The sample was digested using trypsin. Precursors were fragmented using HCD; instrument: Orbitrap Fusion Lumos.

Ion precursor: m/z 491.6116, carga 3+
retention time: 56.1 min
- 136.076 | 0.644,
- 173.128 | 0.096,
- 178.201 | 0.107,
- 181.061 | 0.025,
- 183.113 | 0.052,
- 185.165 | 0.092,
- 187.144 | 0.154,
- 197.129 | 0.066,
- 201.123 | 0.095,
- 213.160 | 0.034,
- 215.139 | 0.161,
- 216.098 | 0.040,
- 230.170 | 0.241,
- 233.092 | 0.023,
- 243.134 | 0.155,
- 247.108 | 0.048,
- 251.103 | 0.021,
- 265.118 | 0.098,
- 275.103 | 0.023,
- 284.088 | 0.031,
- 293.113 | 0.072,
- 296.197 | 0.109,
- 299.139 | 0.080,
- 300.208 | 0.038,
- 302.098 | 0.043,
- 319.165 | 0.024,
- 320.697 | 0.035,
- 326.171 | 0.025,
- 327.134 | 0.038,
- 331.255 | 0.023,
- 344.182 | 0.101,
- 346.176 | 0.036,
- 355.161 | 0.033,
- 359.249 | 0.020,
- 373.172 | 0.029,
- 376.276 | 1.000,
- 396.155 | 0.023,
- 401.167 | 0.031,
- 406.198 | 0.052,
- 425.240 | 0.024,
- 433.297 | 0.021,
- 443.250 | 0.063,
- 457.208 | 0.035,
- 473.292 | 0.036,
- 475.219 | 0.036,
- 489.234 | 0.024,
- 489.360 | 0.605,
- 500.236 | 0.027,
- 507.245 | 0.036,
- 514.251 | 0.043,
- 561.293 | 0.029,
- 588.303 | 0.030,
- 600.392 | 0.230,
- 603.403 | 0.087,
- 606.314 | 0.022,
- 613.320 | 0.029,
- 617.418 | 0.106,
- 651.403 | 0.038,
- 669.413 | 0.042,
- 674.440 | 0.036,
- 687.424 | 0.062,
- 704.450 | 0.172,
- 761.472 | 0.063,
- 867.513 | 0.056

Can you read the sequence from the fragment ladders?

With m/z 491.6116 and charge 3+, the precursor has a neutral mass of 1471.813 Da.

Here is the y series, read from the C-terminus and starting from water plus a proton (19.018):
y1 376.276: +357.258 = K(+229.16)
y2 489.360: +113.084 = L/I
y3 617.418: +128.058 = Q
y4 704.450: +87.032 = S
y5 867.513: +163.063 = Y
Step from the final y ion to the whole peptide (MH+): 605.31 = a gap that this step does not resolve

b fragments, read from the N-terminus, starting with one proton (1.007):
b2 201.123: +200.116 = possibly L/I + S, or T + V (order not shown)
b4 443.250: +242.127 = possibly E + L/I (order not shown)
b5 606.314: +163.064 = Y

Sequence with mass gaps: [gap 200.116][gap 242.127]YYSQLK[+229.1629]. Leu and Ile weigh the same, so both are written L.

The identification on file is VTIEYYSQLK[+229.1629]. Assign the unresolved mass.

VT weighs 200.116, for the gap of 200.116.
IE weighs 242.127, for the gap of 242.127.
Calculated mass 1471.813 Da; observed 1471.813 Da.

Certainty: 99%
Interpreted peaks: immonium Y at 136.076, a(2) at 173.128, b(2)-18 at 183.113, TI-28 internal at 187.144, TI-18 internal at 197.129, b(2) at 201.123, TI internal at 215.139, SQ internal at 216.098, tag ion at 230.170, YS-18 internal at 233.092, IE internal at 243.134, YS internal at 251.103, EY-28 internal at 265.118, EY-18 internal at 275.103, EY internal at 293.113, b(3)-18 at 296.197, YY-28 internal at 299.139, TIE-18 internal at 326.171, YY internal at 327.134, TIE internal at 344.182, y(1)-17 at 359.249, y(1) at 376.276, IEY internal at 406.198, b(4)-18 at 425.240, b(4) at 443.250, y(2) at 489.360, TIEY internal at 507.245, b(5)-18 at 588.303, y(3)-17 at 600.392, b(5) at 606.314, y(3) at 617.418, y(4)-17 at 687.424, y(4) at 704.450, y(5) at 867.513